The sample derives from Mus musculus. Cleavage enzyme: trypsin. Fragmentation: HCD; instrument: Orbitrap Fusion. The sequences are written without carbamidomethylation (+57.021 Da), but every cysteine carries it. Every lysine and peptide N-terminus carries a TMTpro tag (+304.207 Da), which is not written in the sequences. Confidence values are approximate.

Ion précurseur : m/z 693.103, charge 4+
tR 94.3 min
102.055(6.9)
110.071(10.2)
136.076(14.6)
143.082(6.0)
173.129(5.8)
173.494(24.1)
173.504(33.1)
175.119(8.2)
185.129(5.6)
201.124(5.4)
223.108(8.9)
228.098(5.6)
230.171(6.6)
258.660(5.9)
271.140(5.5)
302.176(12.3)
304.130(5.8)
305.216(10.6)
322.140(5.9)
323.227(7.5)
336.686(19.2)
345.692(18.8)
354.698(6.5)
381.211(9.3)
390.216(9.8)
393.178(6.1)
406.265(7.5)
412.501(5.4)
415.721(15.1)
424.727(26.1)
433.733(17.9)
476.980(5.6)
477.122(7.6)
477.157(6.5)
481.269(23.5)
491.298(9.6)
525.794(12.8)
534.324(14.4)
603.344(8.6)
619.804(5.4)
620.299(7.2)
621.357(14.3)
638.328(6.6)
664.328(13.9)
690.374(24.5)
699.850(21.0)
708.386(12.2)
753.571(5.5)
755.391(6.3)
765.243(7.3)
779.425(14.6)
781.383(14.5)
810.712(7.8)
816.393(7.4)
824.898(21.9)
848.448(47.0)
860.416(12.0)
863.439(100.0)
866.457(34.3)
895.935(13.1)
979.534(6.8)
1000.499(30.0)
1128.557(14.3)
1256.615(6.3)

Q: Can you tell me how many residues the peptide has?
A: 24 residues in total.

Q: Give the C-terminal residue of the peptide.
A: The residue is arginine (R).

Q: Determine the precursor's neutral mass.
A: Applying (m/z − 1.00728) × 4 yields 2768.383 Da.

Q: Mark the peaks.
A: 175.119 (y1) | 638.328 (y6) | 863.439 (y8) | 1000.499 (y9) | 1128.557 (y10) | 1256.615 (y11) | 664.328 (y12++) | 699.850 (y13++) | 781.383 (y14++) | 824.898 (y15++) | 860.416 (y16++) | 895.935 (y17++) | 406.265 (b1) | 534.324 (b2) | 621.357 (b3) | 708.386 (b4) | 779.425 (b5) | 866.457 (b6) | 979.534 (b7) | 619.804 (y11-H2O++) | 620.299 (y11-NH3++) | 603.344 (b3-H2O) | 690.374 (b4-H2O) | 848.448 (b6-H2O) | 143.082 (AA internal) | 173.129 (SL-CO internal) | 185.129 (LA internal) | 201.124 (SL internal) | 271.140 (AAQ internal) | 304.130 (ASY-H2O internal) | 322.140 (ASY internal) | 393.178 (AASY internal) | 110.071 (immonium H) | 136.076 (immonium Y) | 305.216 (tag ion)

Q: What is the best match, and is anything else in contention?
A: TQSSASLAASYAAQQHPQAAASYR
Posterior probability: 99%

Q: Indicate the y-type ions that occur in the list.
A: y1, y6, y8, y9, y10, y11, y12, y13, y14, y15, y16 and y17.

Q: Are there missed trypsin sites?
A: The peptide contains none.